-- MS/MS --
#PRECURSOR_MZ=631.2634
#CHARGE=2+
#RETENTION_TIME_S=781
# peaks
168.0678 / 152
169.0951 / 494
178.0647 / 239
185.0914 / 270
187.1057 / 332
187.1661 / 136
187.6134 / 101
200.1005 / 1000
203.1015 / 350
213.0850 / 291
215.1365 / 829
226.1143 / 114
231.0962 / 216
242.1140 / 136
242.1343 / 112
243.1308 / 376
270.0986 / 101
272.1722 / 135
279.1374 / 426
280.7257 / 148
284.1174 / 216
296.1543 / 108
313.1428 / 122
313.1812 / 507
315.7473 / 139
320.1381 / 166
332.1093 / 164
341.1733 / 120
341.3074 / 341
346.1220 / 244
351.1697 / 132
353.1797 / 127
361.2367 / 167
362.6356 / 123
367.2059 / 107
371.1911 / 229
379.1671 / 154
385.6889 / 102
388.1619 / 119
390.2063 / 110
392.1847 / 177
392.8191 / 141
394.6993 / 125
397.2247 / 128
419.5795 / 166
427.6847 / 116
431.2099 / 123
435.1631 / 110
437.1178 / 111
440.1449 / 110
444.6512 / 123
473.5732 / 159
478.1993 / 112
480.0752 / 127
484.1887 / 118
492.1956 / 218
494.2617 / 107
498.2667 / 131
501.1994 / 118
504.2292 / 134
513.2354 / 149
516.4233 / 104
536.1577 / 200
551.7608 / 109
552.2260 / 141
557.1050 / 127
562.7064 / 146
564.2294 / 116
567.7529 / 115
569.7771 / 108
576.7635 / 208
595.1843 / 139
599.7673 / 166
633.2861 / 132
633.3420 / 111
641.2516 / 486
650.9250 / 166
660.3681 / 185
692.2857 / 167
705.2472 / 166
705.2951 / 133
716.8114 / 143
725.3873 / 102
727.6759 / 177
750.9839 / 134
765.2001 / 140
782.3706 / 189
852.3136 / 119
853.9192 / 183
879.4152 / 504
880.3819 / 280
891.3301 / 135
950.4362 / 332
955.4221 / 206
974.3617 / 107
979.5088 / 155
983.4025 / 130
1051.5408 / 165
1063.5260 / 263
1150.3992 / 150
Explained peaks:
y2: 279.1374
b2: 243.1308
b3: 371.1911
b6++: 427.6847
b7: 983.4025
y7-H2O++: 501.1994
b3-H2O: 353.1797
a2: 215.1365
Possible peptides:
#1 LEQWHC[Carbamidomethyl]EM[Oxidation]L (0.90)
Elemental formula: C54H80N14O17S2; Calculated mass: 1260.5267 Da; Error: -11.5 ppm; Bond coverage: 4 of 8; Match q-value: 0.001; Precursor neutral mass: 1260.512 Da

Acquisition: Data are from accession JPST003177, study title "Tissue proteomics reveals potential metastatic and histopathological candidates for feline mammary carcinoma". Enzymatic digestion was performed using trypsin.